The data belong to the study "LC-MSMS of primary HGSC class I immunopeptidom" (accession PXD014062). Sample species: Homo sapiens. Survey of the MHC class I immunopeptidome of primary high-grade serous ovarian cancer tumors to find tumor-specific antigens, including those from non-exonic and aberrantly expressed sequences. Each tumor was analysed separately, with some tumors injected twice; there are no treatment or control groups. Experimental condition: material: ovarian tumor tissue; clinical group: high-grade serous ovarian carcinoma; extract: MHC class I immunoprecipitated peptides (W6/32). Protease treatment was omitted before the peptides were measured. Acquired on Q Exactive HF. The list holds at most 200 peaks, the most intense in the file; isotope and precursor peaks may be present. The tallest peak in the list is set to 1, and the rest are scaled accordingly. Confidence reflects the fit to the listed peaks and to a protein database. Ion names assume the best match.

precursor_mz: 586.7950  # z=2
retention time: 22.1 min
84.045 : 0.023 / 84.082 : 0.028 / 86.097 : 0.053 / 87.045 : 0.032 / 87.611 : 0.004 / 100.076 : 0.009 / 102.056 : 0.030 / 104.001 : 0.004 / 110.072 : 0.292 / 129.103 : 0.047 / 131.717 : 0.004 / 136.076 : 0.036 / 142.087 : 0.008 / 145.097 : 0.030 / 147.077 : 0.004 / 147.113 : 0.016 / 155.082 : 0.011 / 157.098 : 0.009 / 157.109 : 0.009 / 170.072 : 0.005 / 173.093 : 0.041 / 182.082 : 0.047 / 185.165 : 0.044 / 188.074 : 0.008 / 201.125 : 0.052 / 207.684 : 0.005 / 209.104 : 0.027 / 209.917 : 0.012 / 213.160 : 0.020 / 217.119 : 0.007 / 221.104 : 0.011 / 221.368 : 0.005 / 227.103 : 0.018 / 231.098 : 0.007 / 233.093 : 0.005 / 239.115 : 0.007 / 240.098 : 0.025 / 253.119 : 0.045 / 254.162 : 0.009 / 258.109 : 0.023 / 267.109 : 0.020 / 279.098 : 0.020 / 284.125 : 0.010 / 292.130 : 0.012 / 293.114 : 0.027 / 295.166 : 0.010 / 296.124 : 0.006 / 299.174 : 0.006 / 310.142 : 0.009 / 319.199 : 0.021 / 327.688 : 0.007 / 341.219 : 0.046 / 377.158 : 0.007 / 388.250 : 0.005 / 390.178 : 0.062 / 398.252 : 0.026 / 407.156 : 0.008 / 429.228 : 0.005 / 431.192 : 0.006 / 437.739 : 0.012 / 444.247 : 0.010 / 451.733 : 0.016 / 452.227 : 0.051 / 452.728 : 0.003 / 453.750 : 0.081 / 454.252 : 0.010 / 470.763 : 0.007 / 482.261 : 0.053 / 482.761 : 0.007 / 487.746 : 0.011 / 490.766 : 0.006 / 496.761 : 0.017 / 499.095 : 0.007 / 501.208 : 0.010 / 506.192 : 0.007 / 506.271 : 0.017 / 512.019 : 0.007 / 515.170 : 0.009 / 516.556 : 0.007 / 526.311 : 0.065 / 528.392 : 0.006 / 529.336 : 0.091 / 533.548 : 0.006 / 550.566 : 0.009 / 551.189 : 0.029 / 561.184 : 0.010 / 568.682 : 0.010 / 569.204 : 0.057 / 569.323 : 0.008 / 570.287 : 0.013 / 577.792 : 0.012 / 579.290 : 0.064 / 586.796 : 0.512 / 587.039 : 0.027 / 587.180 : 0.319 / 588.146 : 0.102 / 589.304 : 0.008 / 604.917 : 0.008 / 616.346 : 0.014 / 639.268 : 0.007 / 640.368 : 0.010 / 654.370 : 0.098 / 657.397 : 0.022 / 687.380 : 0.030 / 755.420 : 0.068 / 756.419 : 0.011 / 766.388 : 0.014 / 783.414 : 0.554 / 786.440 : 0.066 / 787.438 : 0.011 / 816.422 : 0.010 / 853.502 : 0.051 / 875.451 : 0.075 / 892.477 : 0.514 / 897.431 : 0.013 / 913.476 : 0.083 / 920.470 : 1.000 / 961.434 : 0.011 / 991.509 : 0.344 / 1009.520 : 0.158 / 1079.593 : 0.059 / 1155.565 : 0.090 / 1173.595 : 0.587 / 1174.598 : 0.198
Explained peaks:
84.045  Imm-E-H2O
86.097  Imm-L/I
102.056  Imm-E
110.072  Imm-H
136.076  Imm-Y
182.082  y1
209.104  internal HA
239.115  internal EH-CO
240.098  internal QE-H2O
253.119  y2
258.109  internal QE
267.109  internal EH
327.688  b5²⁺
390.178  y3
398.252  b3
451.733  b7-H2O²⁺
452.227  b7-NH3²⁺
452.728  b7-NH3²⁺ isotope
487.746  b8-NH3²⁺
501.208  y4-H2O
526.311  b4
577.792  p-H2O²⁺
586.796  p²⁺
654.370  b5
755.420  a6
756.419  a6 isotope
766.388  b6-NH3
783.414  b6
892.477  a7
920.470  b7
991.509  b8
Best hit: RQLQQEHAY
Probability: 99%
Mods: none | Precursor mass error: +1.7 ppm | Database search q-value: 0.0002 | Protein's organism: Homo sapiens | Residues the ladder does not order: R1-L3